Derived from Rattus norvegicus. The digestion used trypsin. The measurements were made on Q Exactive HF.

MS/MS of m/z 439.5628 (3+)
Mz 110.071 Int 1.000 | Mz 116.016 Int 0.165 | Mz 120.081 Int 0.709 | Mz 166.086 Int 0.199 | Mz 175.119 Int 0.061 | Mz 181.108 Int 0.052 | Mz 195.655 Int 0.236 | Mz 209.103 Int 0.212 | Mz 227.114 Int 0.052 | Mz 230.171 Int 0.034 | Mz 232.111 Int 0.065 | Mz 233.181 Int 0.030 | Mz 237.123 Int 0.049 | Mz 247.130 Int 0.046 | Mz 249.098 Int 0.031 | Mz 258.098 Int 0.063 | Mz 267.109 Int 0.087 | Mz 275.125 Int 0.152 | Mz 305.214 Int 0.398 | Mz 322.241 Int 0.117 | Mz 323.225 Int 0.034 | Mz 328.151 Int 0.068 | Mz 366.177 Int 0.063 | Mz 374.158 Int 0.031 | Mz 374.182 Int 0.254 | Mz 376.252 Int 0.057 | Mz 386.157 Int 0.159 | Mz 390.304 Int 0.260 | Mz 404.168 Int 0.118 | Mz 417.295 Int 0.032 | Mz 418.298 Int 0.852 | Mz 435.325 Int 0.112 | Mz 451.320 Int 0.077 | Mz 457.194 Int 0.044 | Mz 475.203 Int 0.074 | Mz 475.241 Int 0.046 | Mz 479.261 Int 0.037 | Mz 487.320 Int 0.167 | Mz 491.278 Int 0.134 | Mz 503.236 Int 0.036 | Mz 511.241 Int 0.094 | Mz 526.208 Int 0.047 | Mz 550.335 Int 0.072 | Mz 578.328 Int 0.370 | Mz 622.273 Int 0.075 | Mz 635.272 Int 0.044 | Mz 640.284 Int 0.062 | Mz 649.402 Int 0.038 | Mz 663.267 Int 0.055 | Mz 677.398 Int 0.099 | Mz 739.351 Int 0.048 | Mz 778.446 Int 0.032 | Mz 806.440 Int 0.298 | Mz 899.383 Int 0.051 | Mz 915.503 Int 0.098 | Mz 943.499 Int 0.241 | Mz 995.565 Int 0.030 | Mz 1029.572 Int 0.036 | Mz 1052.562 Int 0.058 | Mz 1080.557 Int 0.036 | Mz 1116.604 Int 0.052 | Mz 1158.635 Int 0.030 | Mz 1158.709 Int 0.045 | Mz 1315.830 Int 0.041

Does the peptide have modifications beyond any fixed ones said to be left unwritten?
Yes. To be listed: a TMTpro tag on the N-terminus and carbamidomethylation on C2.

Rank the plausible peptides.
[TMTpro]-IC[Carbamidomethyl]VEHHAF
Estimated confidence: 99%
Competing matches: -

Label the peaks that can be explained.
110.071,imm. H
120.081,imm. F
166.086,y1
181.108,int HA-CO
209.103,int HA
237.123,y2
247.130,int HH-CO
249.098,int EH-H2O
267.109,int EH
275.125,int HH
305.214,cleaved tag
366.177,int VEH
374.182,y3
386.157,int EHH-H2O
390.304,a1
404.168,int EHH
418.298,b1
475.203,int EHHA
503.236,int VEHH
511.241,y4
526.208,int C[Carbamidomethyl]VEH
550.335,a2
578.328,b2
622.273,y5-H2O
640.284,y5
649.402,a3
677.398,b3
739.351,y6
778.446,a4
806.440,b4
899.383,y7
915.503,a5
943.499,b5
1052.562,a6
1080.557,b6

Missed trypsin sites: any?
No missed cleavages.

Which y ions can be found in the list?
y1, y2, y3, y4, y5, y6 and y7.

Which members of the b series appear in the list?
b1, b2, b3, b4, b5 and b6.

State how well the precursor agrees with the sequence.
The computed m/z is 439.5629; the error is therefore -0.2 ppm.